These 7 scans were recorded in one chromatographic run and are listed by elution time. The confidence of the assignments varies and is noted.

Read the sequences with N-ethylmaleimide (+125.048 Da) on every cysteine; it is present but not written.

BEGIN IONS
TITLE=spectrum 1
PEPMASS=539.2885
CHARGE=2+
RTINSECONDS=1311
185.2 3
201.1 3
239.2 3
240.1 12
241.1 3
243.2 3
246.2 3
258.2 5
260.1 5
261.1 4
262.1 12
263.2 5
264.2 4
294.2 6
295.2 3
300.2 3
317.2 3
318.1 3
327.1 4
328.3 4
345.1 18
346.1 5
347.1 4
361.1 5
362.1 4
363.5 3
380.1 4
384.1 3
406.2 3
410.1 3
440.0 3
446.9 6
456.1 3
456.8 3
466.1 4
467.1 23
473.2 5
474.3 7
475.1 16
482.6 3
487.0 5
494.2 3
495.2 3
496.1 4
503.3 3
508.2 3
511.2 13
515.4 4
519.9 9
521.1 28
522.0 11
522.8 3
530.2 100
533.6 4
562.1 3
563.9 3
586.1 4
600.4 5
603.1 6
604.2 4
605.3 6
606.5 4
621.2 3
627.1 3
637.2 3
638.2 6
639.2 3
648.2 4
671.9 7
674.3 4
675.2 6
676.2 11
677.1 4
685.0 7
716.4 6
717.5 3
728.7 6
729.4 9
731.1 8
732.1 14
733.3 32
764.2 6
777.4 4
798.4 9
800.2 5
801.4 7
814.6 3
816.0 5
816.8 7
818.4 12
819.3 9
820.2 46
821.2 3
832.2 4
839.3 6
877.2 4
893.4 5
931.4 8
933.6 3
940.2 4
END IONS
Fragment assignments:
262.1 → y2 +DK
474.3 → y4 +LV
674.3 → y6 +AE
818.4 → y8 +SG
258.2 → b3 +GSI
345.1 → b4 +S
473.2 → b6 +GA
240.1 → b3-H2O
327.1 → b4-H2O
317.2 → a4
530.2 → p-NH3++
Shortlist:
* GSISGAELVDK at M+2 | 99%
Modifications: none
Share of listed intensity explained: 25%
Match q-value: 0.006
Observed mass: 1076.562 Da (M+2 peak)

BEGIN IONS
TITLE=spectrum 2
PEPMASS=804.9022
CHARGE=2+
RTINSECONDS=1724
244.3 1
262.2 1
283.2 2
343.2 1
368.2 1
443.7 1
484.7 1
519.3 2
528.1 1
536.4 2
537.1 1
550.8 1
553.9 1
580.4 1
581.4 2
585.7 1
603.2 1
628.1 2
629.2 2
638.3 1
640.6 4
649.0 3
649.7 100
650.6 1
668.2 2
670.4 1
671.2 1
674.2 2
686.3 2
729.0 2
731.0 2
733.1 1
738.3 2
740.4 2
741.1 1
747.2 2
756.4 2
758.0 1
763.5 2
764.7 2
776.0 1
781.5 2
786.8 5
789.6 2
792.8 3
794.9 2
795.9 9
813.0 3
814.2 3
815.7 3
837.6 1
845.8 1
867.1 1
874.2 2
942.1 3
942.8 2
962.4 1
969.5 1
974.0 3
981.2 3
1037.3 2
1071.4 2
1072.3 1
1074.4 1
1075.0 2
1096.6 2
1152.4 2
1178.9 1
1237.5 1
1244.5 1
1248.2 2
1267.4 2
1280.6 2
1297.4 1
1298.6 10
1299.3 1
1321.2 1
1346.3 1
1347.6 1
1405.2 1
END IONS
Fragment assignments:
628.1 → y6
813.0 → y8 +GK
942.1 → y9 +E
649.7 → y12++ +PEE
Shortlist:
* FYPEEEGKPVGIDK at M+1 | 99%
Modifications: none
Share of listed intensity explained: 43%
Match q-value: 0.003
Observed mass: 1607.790 Da (M+1 peak)

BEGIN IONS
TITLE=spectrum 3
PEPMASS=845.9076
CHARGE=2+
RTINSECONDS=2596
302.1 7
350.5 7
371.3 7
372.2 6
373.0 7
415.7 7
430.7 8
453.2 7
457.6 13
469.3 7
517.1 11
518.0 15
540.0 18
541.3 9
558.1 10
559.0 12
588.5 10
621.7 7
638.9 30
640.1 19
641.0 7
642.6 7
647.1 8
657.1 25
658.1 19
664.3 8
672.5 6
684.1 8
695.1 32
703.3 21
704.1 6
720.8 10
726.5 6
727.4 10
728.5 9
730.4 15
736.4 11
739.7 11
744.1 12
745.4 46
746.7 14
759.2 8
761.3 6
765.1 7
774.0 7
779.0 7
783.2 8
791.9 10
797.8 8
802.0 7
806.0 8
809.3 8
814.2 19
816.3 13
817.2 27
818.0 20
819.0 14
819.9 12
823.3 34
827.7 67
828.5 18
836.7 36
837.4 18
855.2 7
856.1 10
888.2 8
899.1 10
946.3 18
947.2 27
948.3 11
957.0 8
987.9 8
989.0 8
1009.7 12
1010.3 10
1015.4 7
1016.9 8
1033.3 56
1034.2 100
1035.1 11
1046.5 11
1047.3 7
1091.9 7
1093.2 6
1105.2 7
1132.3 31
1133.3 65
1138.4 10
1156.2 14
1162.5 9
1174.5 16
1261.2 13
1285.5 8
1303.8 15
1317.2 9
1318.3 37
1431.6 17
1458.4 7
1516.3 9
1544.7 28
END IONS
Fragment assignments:
517.1 → y4
703.3 → y5 +W
817.2 → y6 +N
946.3 → y7 +E
1033.3 → y8 +S
1132.3 → y9 +V
695.1 → y12++ +AGQ
745.4 → y13++ +T
302.1 → b3 +AET
373.0 → b4 +A
558.1 → b6 +GQ
657.1 → b7 +V
744.1 → b8 +S
1015.4 → y8-H2O
540.0 → b6-H2O
855.2 → b9-H2O
704.1 → y5 13C
Shortlist:
* AETAGQVSENWEQLK at M+1 | 85%
* AETAGQVSEN(+0.98)WEQLK | 10%
The extra dalton could be deamidation or an isotope peak.
Modifications: none
Share of listed intensity explained: 22%
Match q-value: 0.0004
Observed mass: 1689.801 Da (M+1 peak)

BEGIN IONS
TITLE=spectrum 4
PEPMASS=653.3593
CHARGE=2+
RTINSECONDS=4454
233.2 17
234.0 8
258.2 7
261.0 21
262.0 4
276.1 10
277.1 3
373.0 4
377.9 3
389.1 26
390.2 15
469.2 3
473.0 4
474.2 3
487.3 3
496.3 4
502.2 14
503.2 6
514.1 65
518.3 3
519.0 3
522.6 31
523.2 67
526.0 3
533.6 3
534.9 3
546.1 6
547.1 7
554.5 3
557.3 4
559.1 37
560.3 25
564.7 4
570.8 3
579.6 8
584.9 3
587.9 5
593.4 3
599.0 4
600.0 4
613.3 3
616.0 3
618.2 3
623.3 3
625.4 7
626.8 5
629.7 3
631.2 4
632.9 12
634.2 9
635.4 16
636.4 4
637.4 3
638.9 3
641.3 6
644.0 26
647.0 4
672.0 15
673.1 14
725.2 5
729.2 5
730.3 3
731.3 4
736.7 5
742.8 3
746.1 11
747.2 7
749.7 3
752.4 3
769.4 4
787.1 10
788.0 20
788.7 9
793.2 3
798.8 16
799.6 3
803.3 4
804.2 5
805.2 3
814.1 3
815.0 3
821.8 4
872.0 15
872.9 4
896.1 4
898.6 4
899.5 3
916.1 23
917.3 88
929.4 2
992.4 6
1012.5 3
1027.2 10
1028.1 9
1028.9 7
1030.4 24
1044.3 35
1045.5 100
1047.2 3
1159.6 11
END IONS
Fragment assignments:
276.1 → y2 +EK
389.1 → y3 +I
502.2 → y4 +L
559.1 → y5 +G
1045.5 → y9
523.2 → y9++
579.6 → y10++ +I
261.0 → b2 +FI
634.2 → b5 +Q(+0.98)ED
804.2 → b7 +LG
917.3 → b8 +L
1030.4 → b9 +I
514.1 → y9-H2O++
373.0 → b3-NH3
616.0 → b5-H2O
729.2 → b6-H2O
233.2 → a2
787.1 → b7-NH3 or y7
644.0 → p-H2O++
503.2 → y4 13C
805.2 → b7 13C
Shortlist:
* FIQ(+0.98)EDLGLIEK | 90%
Modifications: deamidation on Q3
Share of listed intensity explained: 51%
Observed mass: 1304.704 Da

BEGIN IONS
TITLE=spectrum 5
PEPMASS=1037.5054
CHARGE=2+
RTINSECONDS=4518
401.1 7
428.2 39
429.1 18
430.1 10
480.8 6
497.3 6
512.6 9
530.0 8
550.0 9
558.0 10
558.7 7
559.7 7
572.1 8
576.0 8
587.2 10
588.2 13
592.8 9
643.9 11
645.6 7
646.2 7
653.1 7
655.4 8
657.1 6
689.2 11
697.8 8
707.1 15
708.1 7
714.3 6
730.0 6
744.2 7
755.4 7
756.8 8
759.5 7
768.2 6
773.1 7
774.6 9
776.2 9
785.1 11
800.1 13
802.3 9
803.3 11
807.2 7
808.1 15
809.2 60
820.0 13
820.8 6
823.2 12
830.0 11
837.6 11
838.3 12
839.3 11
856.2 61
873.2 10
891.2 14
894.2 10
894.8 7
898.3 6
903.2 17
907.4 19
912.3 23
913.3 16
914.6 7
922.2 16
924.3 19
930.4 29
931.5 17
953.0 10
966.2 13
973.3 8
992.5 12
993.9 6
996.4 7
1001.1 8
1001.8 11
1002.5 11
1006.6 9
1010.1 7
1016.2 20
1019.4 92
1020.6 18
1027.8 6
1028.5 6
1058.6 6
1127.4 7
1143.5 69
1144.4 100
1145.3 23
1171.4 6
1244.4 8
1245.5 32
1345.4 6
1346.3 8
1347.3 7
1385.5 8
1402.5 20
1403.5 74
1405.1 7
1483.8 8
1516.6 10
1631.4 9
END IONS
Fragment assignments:
689.2 → y6
802.3 → y7 +I
1143.5 → y10 +PED
1244.4 → y11 +T
1345.4 → y12 +T
1402.5 → y13 +G
558.0 → b5
930.4 → b9
428.2 → y4-H2O
653.1 → b6-H2O
912.3 → b9-H2O
530.0 → a5
913.3 → b9-H2O 13C
931.5 → b9 13C
Shortlist:
* IEAEDIGTTPEDIENGITR at M+1 | 75%
Observed mass: 2072.996 Da (M+1 peak)

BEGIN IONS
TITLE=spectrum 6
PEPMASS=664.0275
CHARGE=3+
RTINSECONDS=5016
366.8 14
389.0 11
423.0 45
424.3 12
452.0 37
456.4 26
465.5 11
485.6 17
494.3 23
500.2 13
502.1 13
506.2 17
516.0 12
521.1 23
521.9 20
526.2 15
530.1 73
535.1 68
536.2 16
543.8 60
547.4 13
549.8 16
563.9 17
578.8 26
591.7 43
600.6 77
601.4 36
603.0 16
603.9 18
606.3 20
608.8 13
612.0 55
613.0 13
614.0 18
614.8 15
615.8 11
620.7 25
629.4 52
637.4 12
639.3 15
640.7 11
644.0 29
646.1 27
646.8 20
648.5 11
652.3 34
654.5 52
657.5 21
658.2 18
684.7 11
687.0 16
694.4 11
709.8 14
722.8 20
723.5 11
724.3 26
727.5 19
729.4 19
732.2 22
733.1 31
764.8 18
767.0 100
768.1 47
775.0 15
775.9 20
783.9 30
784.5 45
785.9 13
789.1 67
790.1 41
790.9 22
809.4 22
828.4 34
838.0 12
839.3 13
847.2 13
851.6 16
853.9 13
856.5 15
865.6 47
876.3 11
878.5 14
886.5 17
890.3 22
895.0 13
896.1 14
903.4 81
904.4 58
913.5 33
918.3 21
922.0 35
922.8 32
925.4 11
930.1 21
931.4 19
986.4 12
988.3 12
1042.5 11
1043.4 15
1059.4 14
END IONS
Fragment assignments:
423.0 → y3 +YLK
732.2 → y6 +PVI
789.1 → y7 +G
903.4 → y8 +N
1059.4 → y10 +GV
530.1 → y10++
612.0 → y11++ +Y
494.3 → b9++
543.8 → b10++ +V
600.6 → b11++ +N
629.4 → b12++ +G
783.9 → b15++ +PVI
865.6 → b16++ +Y
922.0 → b17++ +L
790.1 → y7 13C
904.4 → y8 13C
Shortlist:
* MHNIGTIYGVNGPVIYLK at M+1 | 99%
Modifications: none
Share of listed intensity explained: 31%
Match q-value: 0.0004
Observed mass: 1989.061 Da (M+1 peak)

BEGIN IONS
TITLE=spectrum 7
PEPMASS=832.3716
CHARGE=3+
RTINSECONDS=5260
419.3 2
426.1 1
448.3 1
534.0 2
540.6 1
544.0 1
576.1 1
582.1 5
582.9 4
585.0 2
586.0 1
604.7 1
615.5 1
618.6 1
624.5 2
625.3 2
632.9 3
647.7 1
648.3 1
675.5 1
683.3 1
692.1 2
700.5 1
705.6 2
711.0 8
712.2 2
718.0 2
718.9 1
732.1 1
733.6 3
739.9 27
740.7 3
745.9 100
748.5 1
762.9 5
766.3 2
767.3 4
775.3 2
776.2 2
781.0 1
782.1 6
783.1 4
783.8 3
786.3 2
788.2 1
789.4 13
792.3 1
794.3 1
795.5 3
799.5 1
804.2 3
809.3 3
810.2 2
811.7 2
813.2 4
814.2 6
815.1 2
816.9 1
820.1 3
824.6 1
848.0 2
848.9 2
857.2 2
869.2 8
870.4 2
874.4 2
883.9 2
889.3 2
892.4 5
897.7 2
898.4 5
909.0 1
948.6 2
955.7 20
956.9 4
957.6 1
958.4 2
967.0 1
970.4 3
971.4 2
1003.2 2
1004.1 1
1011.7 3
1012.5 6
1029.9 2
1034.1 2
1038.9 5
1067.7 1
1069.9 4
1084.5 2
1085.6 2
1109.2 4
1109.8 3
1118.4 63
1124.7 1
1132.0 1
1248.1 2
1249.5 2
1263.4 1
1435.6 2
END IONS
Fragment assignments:
582.1 → y4
711.0 → y5 +E
782.1 → y6 +A
869.2 → y7 +S
970.4 → y8 +T
955.7 → y15++
745.9 → y18+++ +PDI
789.4 → y19+++ +M
762.9 → b13++
813.2 → b14++ +T
892.4 → b16++ +SA
739.9 → y18-H2O+++ or y18-NH3+++
1118.4 → b10 or y18++
712.2 → y5 13C
870.4 → y7 13C
Shortlist:
* AGMPDIDFDREYNTSAEYPFR at M+1 | 95%
Modifications: none
Share of listed intensity explained: 61%
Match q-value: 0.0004
Observed mass: 2494.093 Da (M+1 peak)

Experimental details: Digest: trypsin. MS/MS on Orbitrap Fusion Lumos, fragmentation by CID. Fragments were measured at unit resolution, so match them within 0.5 m/z.